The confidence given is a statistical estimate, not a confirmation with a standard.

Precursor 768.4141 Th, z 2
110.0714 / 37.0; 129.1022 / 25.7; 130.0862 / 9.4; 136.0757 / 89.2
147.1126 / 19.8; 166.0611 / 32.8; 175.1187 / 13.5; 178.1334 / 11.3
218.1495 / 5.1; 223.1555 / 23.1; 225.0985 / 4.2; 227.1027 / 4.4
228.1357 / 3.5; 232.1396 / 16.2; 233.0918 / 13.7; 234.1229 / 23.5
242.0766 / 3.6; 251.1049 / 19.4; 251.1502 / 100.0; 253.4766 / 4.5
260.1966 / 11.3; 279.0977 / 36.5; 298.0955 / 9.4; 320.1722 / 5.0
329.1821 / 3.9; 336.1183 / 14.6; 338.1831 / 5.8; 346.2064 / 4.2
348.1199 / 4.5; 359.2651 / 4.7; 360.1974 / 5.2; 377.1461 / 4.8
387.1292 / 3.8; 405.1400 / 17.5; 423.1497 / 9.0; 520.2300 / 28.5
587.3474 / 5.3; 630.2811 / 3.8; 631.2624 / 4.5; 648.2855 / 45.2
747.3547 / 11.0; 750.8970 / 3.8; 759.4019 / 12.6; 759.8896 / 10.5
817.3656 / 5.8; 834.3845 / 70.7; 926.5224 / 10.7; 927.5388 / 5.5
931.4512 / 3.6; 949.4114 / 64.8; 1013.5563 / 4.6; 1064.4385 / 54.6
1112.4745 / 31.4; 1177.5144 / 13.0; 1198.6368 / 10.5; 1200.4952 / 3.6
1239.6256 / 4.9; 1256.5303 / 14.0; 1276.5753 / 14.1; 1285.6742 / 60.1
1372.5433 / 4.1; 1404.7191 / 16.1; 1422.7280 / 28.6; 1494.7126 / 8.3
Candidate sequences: {"LHSGGASPEILQQAK": "99%"}
Formula: C66H110N20O22
Calculated monoisotopic mass: 1534.8104 Da
Intensity explained: 35%
Bonds covered: 9 of 14
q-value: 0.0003
Source protein: Peptidase S1 domain-containing protein (NEMVEDRAFT_v1g93430, A7RU68)
Location: 150-164
Neutral mass: 1534.814 Da
Matched peaks: b_2 (251.1502); y_13 (1285.6742); H immonium (110.0714); y_14 (1422.7280); y_1-H2O (129.1022); a_2 (223.1555); y_1 (147.1126); y_14-H2O (1404.7191); parent-H2O^2+ (759.4019); y_8 (926.5224); parent-NH3^2+ (759.8896); y_12 (1198.6368); y_1-NH3 (130.0862); b_3 (338.1831); y_5 (587.3474); y_2 (218.1495); b_3-H2O (320.1722); y_9 (1013.5563); y_3 (346.2064); y_3-NH3 (329.1821); b_10-H2O (931.4512)

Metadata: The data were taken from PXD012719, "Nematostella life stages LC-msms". Material from Nematostella vectensis was analysed. The peptides result from digestion with trypsin. The instrument in this experiment was Q Exactive. Multiply charged fragments may be listed at their singly charged m/z, since the data were charge-deconvoluted.